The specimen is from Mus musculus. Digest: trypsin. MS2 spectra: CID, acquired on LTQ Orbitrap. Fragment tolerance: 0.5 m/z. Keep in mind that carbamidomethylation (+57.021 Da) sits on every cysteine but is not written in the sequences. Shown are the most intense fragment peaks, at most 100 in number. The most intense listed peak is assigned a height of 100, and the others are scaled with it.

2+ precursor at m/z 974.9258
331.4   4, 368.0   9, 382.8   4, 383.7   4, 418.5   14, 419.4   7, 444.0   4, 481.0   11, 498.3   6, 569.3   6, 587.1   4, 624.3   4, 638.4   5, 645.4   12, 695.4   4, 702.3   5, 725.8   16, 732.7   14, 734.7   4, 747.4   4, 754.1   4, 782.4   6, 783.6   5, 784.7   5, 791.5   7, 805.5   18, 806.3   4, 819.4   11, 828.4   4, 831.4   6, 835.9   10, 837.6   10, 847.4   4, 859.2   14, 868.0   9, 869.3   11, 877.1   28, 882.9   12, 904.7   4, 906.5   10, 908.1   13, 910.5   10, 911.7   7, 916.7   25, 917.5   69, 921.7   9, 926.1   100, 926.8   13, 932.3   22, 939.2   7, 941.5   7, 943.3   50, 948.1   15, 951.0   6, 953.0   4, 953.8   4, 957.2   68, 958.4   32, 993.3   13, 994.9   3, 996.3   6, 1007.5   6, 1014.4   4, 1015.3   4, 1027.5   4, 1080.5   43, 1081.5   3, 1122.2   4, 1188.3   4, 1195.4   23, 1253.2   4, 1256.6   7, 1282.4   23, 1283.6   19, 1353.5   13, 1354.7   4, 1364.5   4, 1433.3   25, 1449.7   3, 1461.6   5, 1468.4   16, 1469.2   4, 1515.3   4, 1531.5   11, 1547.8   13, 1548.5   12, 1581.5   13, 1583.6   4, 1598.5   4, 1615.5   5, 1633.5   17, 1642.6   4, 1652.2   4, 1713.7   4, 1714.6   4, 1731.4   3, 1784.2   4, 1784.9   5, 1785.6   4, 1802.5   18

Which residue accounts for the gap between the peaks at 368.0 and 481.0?
The gap comes to 113.0. The residue that fits is leucine or isoleucine (L/I), residue mass 113.1.

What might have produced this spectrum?
S[Phospho]AELDASDSSSSSNLSLAK
Match probability: 98%

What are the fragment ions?
b3 368.0
b4 481.0
b5-H3PO4 498.3
b6-H3PO4 569.3
y6 645.4
y15++ 734.7
b7 754.1
y8 819.4
b8 869.3
y9 906.5
precursor-H3PO4++ 926.1
y10 993.3
y11 1080.5
y11 M+1 1081.5
y12 1195.4
y13 1282.4
y13 M+1 1283.6
y14 1353.5
b15-H3PO4 1433.3
y15 1468.4
b15 1531.5
y16 1581.5
b17-H3PO4 1633.5
b17 1731.4
b18-NH3 1785.6
b18 1802.5

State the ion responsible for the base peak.
You are looking at precursor-H3PO4++ at m/z 926.1, which corresponds to the whole peptide after loss of phosphoric acid.